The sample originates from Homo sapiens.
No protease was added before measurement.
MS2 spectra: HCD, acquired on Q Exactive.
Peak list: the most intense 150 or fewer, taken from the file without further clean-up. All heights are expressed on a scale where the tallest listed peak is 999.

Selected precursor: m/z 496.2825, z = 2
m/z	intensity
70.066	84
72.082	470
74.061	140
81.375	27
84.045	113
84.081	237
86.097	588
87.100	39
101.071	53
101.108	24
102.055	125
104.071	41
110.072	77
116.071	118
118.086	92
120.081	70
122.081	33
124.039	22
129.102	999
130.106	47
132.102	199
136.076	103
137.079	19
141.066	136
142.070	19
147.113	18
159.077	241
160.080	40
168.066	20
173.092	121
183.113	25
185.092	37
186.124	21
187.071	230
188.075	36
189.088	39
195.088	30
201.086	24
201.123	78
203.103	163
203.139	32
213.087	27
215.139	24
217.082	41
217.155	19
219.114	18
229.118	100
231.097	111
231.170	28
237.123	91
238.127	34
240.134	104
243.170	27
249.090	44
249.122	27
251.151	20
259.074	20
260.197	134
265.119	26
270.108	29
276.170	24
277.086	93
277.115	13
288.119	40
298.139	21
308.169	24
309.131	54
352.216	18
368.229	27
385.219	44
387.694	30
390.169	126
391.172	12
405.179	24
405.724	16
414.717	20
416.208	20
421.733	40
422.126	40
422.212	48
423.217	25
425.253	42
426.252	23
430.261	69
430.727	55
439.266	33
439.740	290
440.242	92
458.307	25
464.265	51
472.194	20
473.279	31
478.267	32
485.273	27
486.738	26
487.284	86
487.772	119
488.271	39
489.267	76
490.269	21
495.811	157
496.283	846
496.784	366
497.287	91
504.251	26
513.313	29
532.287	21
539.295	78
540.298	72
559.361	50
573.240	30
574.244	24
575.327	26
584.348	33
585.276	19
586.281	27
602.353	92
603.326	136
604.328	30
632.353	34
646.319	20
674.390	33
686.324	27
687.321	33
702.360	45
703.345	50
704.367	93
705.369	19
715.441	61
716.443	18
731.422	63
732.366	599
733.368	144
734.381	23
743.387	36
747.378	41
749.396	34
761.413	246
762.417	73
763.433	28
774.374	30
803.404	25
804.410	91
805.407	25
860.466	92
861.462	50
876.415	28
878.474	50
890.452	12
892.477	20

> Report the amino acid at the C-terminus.
L/I = leucine or isoleucine.

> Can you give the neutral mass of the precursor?
The value is 990.550 Da, the product of (m/z − 1.00728) and 2.

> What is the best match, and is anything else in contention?
VERFAEKL - confident

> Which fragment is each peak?
immonium V = 72.082; immonium E-H2O = 84.045; immonium K-NH3 = 84.081; immonium L/I = 86.097; immonium L/I isotope = 87.100; immonium K = 101.108; immonium E = 102.055; immonium F = 120.081; y1 = 132.102; a2 = 201.123; b2 = 229.118; y2-NH3 = 243.170; y2 = 260.197; b3 = 385.219; b7-H2O++ = 421.733; prec-NH3++ = 487.772; prec-NH3++ isotope = 488.271; prec++ = 496.283; prec++ isotope = 496.784; prec++ 2nd isotope = 497.287; b4 = 532.287; a5 = 575.327; b5 = 603.326; b5 isotope = 604.328; b6 = 732.366; b6 isotope = 733.368; b7 = 860.466; b7 isotope = 861.462; y7 = 892.477

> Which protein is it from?
Protein BTG3 (BTG3, Q14201), residues 27 to 34.

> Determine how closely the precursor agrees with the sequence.
The mass error is +0.6 ppm, as the calculated m/z is 496.2822.

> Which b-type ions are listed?
b2, b3, b4, b5, b6 and b7.

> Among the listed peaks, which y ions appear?
y1, y2 and y7.